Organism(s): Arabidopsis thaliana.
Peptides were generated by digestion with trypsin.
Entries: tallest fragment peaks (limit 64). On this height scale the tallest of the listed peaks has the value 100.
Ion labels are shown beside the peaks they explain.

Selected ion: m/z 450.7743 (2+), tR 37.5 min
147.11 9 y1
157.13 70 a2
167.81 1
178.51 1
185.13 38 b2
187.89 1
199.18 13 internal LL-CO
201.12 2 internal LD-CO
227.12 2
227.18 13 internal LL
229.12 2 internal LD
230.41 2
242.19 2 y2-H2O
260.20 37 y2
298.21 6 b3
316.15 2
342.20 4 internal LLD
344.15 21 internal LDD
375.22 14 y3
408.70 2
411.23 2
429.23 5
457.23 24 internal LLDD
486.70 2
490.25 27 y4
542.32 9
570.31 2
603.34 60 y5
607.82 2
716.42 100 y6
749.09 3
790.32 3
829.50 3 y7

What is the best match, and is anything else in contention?
ALLLDDLK (prob. 0.99)

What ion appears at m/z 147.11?
The ion at m/z 147.11 is y1, corresponding to the last residue (K), charge 1+.

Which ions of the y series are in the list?
y1, y2, y3, y4, y5, y6 and y7.

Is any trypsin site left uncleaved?
None present.

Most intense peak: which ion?
The peak at m/z 716.42 is y6: the last 6 residues (LLDDLK), charge 1+.